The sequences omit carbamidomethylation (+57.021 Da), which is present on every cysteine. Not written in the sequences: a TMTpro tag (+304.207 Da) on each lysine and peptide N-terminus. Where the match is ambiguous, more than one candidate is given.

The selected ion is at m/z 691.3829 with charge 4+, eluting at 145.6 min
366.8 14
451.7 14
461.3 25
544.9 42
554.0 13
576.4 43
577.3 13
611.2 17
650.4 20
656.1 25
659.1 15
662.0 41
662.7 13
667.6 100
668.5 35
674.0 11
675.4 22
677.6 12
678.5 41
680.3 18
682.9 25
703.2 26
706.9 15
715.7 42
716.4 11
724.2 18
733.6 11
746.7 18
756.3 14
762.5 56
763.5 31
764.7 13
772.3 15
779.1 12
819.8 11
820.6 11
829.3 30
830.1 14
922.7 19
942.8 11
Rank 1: LNVTSTWNLASPLLSVSVDGTQR
Estimated confidence: 90%
Modifications: only the fixed ones
Formula: C115[13C]7H201N31[15N]2O39
Mass error: +3.3 ppm
Backbone bonds with an ion: 9 of 22
Protein match: Propionyl-CoA carboxylase alpha chain, mitochondrial (PCCA, P05165)
Location: 590-612
Precursor neutral mass: 2761.502 Da
Fragment ions:
m/z 461.3: y4
m/z 576.4: y5 +D
m/z 675.4: y6 +V
m/z 762.5: y7 +S
m/z 680.3: y13 2+
m/z 715.7: y14 2+ +A
m/z 772.3: y15 2+ +L
m/z 829.3: y16 2+ +N
m/z 667.6: b9 2+
m/z 746.7: b11 2+ +AS
m/z 942.8: b15-H2O 2+
m/z 577.3: y5 13C
m/z 763.5: y7 13C

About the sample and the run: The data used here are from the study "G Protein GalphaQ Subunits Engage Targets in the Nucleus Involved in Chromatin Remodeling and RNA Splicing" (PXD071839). The sample comes from Homo sapiens. Conditions of this sample: strain: HEK293A; material: cells; extract: streptavidin pulldown of biotinylated proteins; multiplexed conditions: Galphaq(Q209L)-TurboID, Galphaq(wild type)-TurboID, TurboID-CaaX control. Enzyme used for proteolysis: trypsin. Data were collected with CID fragmentation on Orbitrap Fusion. Fragment m/z values are accurate only to about 0.5.